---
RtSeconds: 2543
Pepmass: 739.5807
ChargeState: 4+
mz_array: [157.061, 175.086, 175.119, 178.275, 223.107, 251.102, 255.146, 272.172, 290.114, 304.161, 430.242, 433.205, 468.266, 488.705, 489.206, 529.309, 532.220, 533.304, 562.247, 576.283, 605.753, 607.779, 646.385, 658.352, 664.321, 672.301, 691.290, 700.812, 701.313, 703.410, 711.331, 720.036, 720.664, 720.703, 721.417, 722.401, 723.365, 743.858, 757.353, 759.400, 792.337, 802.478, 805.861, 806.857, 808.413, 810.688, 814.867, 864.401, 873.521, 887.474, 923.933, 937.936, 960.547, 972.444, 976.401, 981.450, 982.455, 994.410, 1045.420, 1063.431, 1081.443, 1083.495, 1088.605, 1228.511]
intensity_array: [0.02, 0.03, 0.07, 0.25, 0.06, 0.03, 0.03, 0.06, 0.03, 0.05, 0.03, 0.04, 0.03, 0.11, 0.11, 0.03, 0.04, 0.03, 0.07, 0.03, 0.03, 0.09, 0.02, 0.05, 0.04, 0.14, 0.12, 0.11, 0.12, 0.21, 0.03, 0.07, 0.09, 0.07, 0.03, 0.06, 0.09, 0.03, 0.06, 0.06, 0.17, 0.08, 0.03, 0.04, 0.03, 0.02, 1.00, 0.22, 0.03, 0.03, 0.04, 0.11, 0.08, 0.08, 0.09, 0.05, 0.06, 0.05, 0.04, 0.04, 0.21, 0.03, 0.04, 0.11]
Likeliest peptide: RREGNTANEGEEGLDVFSW(+15.99)TEEEER (90%)
Modified residues: oxidation on W19; Elemental formula: C121H183N37O50; Monoisotopic mass: 2954.2915 Da; Precursor mass error: +0.8 ppm; Intensity explained: 63%; Backbone bonds with an ion: 14 of 24; Species: Saccharomyces cerevisiae; Residues whose order the peaks leave open: R1-E11
Fragment annotation: b15^2+ (814.867) | b16^2+ (864.401) | y8 (1081.443) | y6 (792.337) | b12^2+ (672.301) | y5 (691.290) | b13^2+ iso1 (701.313) | y7-H2O^2+ iso1 (489.206) | y7-H2O^2+ (488.705) | b13^2+ (700.812) | b17^2+ (937.936) | y9 (1228.511) | y7-H2O (976.401) | b11^2+ (607.779) | b18-H2O^2+ (972.444) | y4 (562.247) | y1 (175.119) | b14^2+ (757.353) | y2 (304.161) | b18^2+ (981.450) | y7 (994.410) | y13^2+ (806.857) | y8-H2O^2+ (532.220) | y3 (433.205) | y8-H2O (1063.431) | y9-H2O^2+ (605.753) | b15-H2O^2+ (805.861) | int SW(+15.99) (290.114)

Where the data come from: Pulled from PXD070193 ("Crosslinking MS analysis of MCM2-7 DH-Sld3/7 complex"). Organism of origin: Saccharomyces cerevisiae. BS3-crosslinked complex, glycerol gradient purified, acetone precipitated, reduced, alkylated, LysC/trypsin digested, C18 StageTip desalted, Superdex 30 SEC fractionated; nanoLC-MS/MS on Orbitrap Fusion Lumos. The sample: run type: fraction series; material: purified MCM2-7 double hexamer-Sld3/Sld7 protein complex; treatment: BS3 crosslinking; dose: 5 mM BS3; extract: tryptic peptides, size exclusion enriched crosslinked peptides; fraction: SEC fraction 9. For digestion, trypsin was used. The data come from Orbitrap Fusion Lumos.